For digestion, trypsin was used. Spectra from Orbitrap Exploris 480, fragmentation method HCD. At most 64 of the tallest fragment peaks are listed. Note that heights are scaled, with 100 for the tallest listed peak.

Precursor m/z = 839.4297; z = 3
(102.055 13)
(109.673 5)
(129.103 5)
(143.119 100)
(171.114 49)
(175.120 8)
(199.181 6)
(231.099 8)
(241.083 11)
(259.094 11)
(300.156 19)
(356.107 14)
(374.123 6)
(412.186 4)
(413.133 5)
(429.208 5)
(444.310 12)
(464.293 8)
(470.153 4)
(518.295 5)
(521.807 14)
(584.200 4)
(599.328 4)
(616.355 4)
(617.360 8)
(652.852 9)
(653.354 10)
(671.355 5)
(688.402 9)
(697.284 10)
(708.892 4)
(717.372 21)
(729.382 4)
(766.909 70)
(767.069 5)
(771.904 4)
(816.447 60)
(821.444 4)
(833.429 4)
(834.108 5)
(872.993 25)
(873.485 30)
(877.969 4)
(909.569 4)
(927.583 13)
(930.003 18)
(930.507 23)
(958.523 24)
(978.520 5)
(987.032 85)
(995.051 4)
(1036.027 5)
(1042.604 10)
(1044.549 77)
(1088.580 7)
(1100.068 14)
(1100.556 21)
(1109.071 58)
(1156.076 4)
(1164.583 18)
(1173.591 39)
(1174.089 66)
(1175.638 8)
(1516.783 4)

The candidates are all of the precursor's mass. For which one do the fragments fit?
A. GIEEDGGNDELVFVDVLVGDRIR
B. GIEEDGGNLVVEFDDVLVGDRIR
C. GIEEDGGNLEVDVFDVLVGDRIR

Select B (GIEEDGGNLVVEFDDVLVGDRIR). Matched b and y ions per candidate: 16 for A, 20 for B and 17 for C.

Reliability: confident, 99%
Matched peaks: 102.055 -> immonium E, 143.119 -> a2, 171.114 -> b2, 175.120 -> y1, 231.099 -> EE-CO internal, 241.083 -> EE-H2O internal, 259.094 -> EE internal, 300.156 -> b3, 374.123 -> EED internal, 429.208 -> b4, 444.310 -> y3, 464.293 -> y8++, 521.807 -> y9++, 599.328 -> y5-NH3, 616.355 -> y5, 652.852 -> y11++, 653.354 -> y11++ isotope, 717.372 -> y12++, 766.909 -> y13++, 816.447 -> y14++, 833.429 -> precursor-H2O+++, 872.993 -> y15++, 909.569 -> y8-H2O, 927.583 -> y8, 930.003 -> y16++, 930.507 -> y16++ isotope, 958.523 -> y17++, 978.520 -> y18-NH3++, 987.032 -> y18++, 1036.027 -> y19-NH3++, 1042.604 -> y9, 1044.549 -> y19++, 1100.068 -> y20-H2O++, 1100.556 -> y20-NH3++, 1109.071 -> y20++, 1164.583 -> y21-H2O++, 1173.591 -> y21++, 1174.089 -> y21++ isotope